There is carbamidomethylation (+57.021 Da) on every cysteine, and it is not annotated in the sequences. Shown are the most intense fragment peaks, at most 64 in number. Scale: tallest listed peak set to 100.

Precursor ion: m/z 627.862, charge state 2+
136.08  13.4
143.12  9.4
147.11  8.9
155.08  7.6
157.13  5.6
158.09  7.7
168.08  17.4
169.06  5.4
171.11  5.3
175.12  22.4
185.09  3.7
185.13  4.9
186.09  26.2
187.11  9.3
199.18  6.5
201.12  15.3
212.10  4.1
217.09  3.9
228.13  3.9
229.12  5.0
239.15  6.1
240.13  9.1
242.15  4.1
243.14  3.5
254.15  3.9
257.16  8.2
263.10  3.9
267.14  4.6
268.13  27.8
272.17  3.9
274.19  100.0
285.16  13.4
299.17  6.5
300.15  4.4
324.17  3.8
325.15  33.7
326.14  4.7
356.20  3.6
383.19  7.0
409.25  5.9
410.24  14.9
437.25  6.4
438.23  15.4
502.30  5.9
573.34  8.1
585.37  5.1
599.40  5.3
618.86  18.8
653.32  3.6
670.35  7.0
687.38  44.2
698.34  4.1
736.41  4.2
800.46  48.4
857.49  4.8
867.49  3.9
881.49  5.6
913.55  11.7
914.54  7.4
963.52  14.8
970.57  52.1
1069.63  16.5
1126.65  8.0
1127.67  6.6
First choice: QGVGLINAIDVR
Confidence: high, 99%
PTMs: none
Explained intensity: 76%
Backbone bonds with an ion: 10 of 11
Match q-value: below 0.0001
Annotation: y_2 at 274.19, y_9 at 970.57, y_7 at 800.46, y_6 at 687.38, b_4-NH3 at 325.15, b_3-NH3 at 268.13, b_2 at 186.09, y_1 at 175.12, precursor-H2O^2 at 618.86, b_2-H2O at 168.08, y_10 at 1069.63, b_5-NH3 at 438.23, internal ID-CO at 201.12, b_10-H2O at 963.52, b_3 at 285.16, y_8 at 913.55, internal GL-CO at 143.12, a_3 at 257.16, y_5 at 573.34, y_11 at 1126.65, a_2 at 158.09, y_6-NH3 at 670.35, internal INA at 299.17, b_5-H2O at 437.25, y_4 at 502.30, internal AI-CO at 157.13, b_2-NH3 at 169.06, internal GL at 171.11, internal ID at 229.12, internal AI at 185.13, b_3-H2O at 267.14, internal AID at 300.15, b_4-H2O at 324.17

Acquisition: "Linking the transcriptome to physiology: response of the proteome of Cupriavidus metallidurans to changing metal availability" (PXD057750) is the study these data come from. Origin (species): Cupriavidus metallidurans CH34. Experimental condition: medium: Tris-buffered mineral salt medium with sodium gluconate. The peptides result from digestion with trypsin. Acquired on Orbitrap Exploris 480 with HCD.